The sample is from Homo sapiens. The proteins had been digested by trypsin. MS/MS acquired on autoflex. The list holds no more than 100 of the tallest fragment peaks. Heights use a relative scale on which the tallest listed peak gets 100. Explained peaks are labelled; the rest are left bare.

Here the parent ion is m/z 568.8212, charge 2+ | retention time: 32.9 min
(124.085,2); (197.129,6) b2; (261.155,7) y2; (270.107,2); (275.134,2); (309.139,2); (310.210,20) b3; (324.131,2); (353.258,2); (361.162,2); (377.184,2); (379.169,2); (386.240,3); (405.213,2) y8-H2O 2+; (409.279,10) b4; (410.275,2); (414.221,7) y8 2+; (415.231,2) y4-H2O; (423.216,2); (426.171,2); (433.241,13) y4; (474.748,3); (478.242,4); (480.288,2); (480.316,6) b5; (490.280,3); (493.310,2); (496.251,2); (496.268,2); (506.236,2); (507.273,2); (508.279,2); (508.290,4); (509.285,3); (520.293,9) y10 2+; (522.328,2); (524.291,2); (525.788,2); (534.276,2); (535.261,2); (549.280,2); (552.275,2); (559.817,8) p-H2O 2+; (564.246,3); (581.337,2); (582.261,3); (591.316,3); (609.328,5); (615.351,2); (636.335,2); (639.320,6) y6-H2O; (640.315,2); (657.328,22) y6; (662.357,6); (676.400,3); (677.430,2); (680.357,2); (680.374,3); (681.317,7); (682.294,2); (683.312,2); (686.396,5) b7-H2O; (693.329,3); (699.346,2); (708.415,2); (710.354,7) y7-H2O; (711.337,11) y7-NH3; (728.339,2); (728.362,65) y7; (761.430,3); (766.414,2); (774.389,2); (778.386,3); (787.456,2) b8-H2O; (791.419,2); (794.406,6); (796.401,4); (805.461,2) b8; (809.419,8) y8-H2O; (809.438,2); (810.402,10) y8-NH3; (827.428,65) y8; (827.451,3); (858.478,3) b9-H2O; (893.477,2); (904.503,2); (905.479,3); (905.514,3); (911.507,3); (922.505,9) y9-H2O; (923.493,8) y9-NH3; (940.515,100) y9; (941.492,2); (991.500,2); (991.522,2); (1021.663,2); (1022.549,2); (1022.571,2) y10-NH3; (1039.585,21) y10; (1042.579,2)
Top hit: PVIVASHTANK [near certain]
Elemental formula: C50H85N15O15
Precursor error: -6.2 ppm
From protein: Coatomer subunit beta' (COPB2, P35606)
Location: 862-872
Residues the ladder does not order: S6-H7, N10-K11